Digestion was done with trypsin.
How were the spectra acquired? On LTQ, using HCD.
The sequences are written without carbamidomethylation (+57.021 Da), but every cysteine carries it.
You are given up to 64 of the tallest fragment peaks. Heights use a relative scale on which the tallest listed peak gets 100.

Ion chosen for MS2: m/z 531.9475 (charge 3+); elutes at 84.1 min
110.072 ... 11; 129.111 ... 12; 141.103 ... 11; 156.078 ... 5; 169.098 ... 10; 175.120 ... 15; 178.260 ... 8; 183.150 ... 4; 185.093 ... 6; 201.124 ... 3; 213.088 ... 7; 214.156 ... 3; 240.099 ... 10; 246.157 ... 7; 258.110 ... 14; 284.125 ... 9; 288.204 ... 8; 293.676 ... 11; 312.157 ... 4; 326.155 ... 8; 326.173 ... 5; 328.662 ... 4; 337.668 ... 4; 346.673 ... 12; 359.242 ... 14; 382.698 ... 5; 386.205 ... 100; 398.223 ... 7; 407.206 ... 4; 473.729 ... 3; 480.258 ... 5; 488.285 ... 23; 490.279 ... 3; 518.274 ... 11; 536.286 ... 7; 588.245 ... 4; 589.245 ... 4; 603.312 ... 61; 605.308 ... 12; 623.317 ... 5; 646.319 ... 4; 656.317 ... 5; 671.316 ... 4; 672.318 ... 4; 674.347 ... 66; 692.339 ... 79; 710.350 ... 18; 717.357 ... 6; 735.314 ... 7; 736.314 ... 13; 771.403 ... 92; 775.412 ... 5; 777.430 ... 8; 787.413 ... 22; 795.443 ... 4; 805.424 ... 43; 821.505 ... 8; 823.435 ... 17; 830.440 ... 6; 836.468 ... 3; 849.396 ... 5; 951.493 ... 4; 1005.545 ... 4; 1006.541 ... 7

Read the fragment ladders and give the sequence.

The 3+ precursor ion, m/z 531.9475, has neutral mass 1592.821 Da.

Beginning at water plus a proton (19.018), read the y ions from the C-terminus:
y1 175.120: +156.102 = R
y2 246.157: +71.037 = A
y3 359.242: +113.085 = L/I
y4 488.285: +129.043 = E
y5 603.312: +115.027 = D
y6 674.347: +71.035 = A
y7 771.403: +97.056 = P
Going from the last y ion to the whole peptide (MH+): 822.42 = a gap that this step does not resolve

b ions: N-terminus first, starting mass one proton (1.007):
b ion 536.286: +535.279 = a gap that this step does not resolve
b ion 623.317: +87.031 = S
b ion 710.350: +87.033 = S
b ion 823.435: +113.085 = L/I

Together the steps give <535.279>SSLPADELAR, with each open stretch written as its mass. L = Leu or Ile.

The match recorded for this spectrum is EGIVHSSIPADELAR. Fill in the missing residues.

535.279 = EGIVH (calculated 535.275)
Total: 1592.816 Da calculated, 1592.821 Da from the precursor.

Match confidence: confident, 99%
Ion assignments:
- y1, 175.12
- y2, 246.16
- y3, 359.24
- y4, 488.29
- y5, 603.31
- y6, 674.35
- y7, 771.40
- y7^2, 386.21
- b5, 536.29
- b6, 623.32
- b7, 710.35
- b8, 823.44
- b5-H2O, 518.27
- b6-H2O, 605.31
- b7-H2O, 692.34
- b7-H2O^2, 346.67
- b8-H2O, 805.42
- a8, 795.44
- int(PA-CO), 141.10
- int(PA), 169.10
- int(SI), 201.12
- int(PAD), 284.13
- immonium H, 110.07